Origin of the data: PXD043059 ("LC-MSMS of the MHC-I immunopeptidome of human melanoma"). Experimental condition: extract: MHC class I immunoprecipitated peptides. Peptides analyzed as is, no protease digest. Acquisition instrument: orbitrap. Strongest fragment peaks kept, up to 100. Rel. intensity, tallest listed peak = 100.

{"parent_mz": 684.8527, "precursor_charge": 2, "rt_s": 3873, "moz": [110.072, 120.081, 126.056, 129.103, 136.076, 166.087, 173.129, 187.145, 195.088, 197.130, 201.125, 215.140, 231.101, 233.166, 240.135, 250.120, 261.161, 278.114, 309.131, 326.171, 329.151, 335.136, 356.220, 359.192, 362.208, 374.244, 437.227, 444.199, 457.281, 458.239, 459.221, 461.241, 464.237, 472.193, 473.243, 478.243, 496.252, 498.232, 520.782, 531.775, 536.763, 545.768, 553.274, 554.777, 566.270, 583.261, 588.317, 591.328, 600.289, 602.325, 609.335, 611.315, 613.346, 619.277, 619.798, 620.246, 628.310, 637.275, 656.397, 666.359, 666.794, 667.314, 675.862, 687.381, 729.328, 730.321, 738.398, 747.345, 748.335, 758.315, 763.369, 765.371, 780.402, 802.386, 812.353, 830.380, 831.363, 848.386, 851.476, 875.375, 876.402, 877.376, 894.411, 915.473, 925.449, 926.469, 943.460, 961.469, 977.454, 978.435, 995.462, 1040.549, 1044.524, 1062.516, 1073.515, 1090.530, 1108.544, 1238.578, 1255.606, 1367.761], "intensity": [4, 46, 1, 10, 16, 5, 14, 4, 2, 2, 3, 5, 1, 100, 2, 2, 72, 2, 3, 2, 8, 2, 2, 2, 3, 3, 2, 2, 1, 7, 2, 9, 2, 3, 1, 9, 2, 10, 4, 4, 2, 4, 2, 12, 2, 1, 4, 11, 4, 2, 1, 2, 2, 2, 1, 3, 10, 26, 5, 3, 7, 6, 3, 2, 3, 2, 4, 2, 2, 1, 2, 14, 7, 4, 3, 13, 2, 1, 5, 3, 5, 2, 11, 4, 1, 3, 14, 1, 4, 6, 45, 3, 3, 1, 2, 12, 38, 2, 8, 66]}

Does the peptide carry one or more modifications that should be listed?
None to report.

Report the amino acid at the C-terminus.
F, that is, phenylalanine.

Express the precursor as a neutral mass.
Evaluating 2 × (m/z − 1.00728) gives 1367.691 Da.

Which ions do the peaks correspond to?
110.072 H immonium
120.081 F immonium
136.076 Y immonium
166.087 y1+
187.145 int. IT-CO
195.088 int. HG
197.130 int. IT-H2O
215.140 int. IT
231.101 int. TE
233.166 a2+
250.120 int. NY-CO
261.161 b2+
278.114 int. NY
309.131 int. HGN
329.151 y2+
335.136 int. GNY
359.192 int. TEK
362.208 int. FIT
374.244 b3+
437.227 int. KHGN
457.281 b4-H2O+
472.193 int. HGNY
496.252 int. TEKH
498.232 y8++
520.782 b9++
545.768 y9-H2O++
554.777 y9++
619.798 y10-NH3++
620.246 y5-NH3+
628.310 y10++
637.275 y5+
765.371 y6+
851.476 b7-H2O+
876.402 y7-H2O+
894.411 y7+
977.454 y8-H2O+
978.435 y8-NH3+
995.462 y8+
1040.549 b9+
1090.530 y9-H2O+
1108.544 y9+
1238.578 y10-NH3+
1255.606 y10+

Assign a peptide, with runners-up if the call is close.
IFITEKHGNYF (prob. 99%)

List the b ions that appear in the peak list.
b2, b3 and b9.

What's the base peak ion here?
Identity of m/z 233.166: a2+ - the first 2 residues (IF), charge 1+, minus CO.

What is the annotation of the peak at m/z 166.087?
The peak at m/z 166.087 is assigned to y1+, which represents the last residue (F), charge 1+.